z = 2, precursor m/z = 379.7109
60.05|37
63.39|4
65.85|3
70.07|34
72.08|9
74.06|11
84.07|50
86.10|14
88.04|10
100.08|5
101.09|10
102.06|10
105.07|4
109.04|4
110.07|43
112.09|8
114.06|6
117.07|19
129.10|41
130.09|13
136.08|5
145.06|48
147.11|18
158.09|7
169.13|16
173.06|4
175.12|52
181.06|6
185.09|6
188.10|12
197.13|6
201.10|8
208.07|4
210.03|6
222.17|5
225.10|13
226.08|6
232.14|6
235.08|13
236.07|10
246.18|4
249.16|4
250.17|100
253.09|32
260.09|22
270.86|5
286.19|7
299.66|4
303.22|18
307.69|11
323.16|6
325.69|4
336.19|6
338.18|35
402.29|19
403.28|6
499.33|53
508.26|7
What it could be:
* SGDPVKR [99%]
Monoisotopic mass: 757.4083 Da | Precursor error: -1.3 ppm | Intensity explained: 48% | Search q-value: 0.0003 | Protein match: Pyridoxal 5'-phosphate synthase subunit PdxS (pdxS, Q04JN5) | Protein positions: 240-246 | Protein's organism: Streptococcus pneumoniae | Measured neutral mass: 757.407 Da | Residues the ladder does not order: none
Matched peaks: 70.07 (P immonium); 72.08 (V immonium); 88.04 (D immonium); 112.09 (R-NH3 immonium); 117.07 (a2); 145.06 (b2); 158.09 (y1-NH3); 169.13 (internal PV-CO); 173.06 (internal GD); 175.12 (y1); 197.13 (internal PV); 250.17 (y4 2+); 260.09 (b3); 286.19 (y2-NH3); 303.22 (y2); 307.69 (y5 2+); 336.19 (y6 2+); 402.29 (y3); 499.33 (y4)

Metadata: Organisms in this study: Streptococcus pneumoniae TIGR4 and Streptococcus pneumoniae D39. Recorded for this sample: strain: TIGR4; genotype: wild type; material: cell lysate; extract: size-exclusion fractions 4-5, >10 kDa, SDS-PAGE band. The proteins underwent trypsin digestion. These spectra were measured on Q Exactive HF.